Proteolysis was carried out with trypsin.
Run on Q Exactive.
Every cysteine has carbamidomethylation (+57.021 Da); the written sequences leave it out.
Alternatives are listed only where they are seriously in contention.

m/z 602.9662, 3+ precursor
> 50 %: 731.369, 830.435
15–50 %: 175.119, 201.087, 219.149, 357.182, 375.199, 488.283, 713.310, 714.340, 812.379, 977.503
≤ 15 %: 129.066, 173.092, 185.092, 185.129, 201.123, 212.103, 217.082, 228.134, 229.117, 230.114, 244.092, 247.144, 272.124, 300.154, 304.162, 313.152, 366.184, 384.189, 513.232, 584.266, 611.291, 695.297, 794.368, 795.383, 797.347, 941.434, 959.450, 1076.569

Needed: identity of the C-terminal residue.
Arginine, R.

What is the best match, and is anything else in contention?
GATTAEAEVFVQDLAER (99%)

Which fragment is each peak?
y1 = 175.119; y2 = 304.162; y3 = 375.199; y4 = 488.283; y6 = 731.369; y6(2+) = 366.184; y7 = 830.435; y8 = 977.503; y9 = 1076.569; b2 = 129.066; b3 = 230.114; y6-NH3 = 714.340; b3-H2O = 212.103; b4-H2O = 313.152; b5-H2O = 384.189; b6-H2O = 513.232; b7-H2O = 584.266; b8-H2O = 713.310; b9-H2O = 812.379; b10-H2O = 959.450; int. AT = 173.092; int. LA = 185.129; int. AE = 201.087; int. EV-CO = 201.123; int. VF-CO = 219.149; int. VQ = 228.134; int. EV = 229.117; int. QD = 244.092; int. VF = 247.144; int. AEA = 272.124; int. AEV = 300.154

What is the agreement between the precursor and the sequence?
The computed m/z is 602.9671; the error is therefore -1.5 ppm.

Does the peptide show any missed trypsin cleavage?
No missed sites.

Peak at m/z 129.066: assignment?
m/z: 129.066 | Ion: b2 | Description: the first 2 residues (GA), charge 1+

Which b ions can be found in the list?
b2 and b3.